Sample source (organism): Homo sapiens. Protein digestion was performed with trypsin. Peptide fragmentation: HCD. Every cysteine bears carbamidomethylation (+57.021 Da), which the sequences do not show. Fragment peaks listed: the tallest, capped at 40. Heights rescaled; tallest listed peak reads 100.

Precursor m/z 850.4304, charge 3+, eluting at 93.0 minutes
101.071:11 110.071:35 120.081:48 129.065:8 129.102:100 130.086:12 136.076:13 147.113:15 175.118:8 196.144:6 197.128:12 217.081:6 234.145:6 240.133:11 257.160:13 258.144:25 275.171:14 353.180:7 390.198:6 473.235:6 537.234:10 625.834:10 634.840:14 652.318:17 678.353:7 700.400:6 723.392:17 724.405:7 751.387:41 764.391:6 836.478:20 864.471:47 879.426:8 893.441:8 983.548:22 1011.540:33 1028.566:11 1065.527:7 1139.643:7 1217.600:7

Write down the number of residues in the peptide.
Peptide length = 22 residues.

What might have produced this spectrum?
1) SRGFGFVLFKESESVDKVM[+15.9949]DQK (99%)

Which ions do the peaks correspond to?
129.102 = y1-H2O | 120.081 = immonium F | 864.471 = b8 | 751.387 = b7 | 1011.540 = b9 | 258.144 = y2-NH3 | 983.548 = a9 | 836.478 = a8 | 652.318 = b6 | 723.392 = a7 | 147.113 = y1 | 275.171 = y2 | 634.840 = b11++ | 257.160 = y2-H2O | 130.086 = y1-NH3 | 101.071 = immonium Q | 537.234 = y4 | 625.834 = b11-H2O++ | 893.441 = b16++ | 879.426 = y7 | 1217.600 = y11-CH4SO | 678.353 = b12++ | 1139.643 = b10 | 1065.527 = y9 | 390.198 = y3 | 473.235 = y4-CH4SO | 700.400 = y6-CH4SO | 764.391 = y6 | 217.081 = int. ES

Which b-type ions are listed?
b6, b7, b8, b9, b10, b11, b12 and b16.

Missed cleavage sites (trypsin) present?
Yes: after R2, K10 and K17 (3 in all).